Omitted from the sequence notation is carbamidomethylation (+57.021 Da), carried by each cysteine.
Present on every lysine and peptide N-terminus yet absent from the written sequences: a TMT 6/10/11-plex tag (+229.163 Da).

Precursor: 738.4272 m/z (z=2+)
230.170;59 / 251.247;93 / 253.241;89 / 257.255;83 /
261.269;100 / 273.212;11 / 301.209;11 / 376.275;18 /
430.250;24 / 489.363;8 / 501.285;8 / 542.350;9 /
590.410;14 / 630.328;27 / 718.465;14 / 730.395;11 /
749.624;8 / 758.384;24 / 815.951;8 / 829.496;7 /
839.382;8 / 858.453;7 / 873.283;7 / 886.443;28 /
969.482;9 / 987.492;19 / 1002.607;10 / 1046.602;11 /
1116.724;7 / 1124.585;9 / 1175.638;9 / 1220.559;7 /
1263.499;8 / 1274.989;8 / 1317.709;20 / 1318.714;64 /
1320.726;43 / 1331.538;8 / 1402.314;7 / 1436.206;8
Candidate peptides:
1. AEAEQQTLK, probability 0.99
Elemental formula: C58[13C]8H112N14[15N]2O21
Precursor mass error: +0.1 ppm
Bonds covered: 8 of 8
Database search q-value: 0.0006
From protein: Golgin subfamily B member 1 (MGAL_10B045670, A0A8B6HSS0)
Position in protein: 491-499
Species: Mytilus galloprovincialis
Neutral mass: 1474.840 Da
Order not shown by the fragments: none
What each peak is: 376.275 is y1, 489.363 is y2, 590.410 is y3, 718.465 is y4, 1046.602 is y7, 1175.638 is y8, 301.209 is b1, 430.250 is b2, 501.285 is b3, 630.328 is b4, 758.384 is b5, 886.443 is b6, 987.492 is b7, 829.496 is y5-NH3, 969.482 is b7-H2O, 273.212 is a1, 730.395 is a5, 858.453 is a6, 230.170 is intact tag

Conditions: The biological material was derived from Mytilus galloprovincialis. Protease for the digest: trypsin. Spectra from LTQ Orbitrap Elite.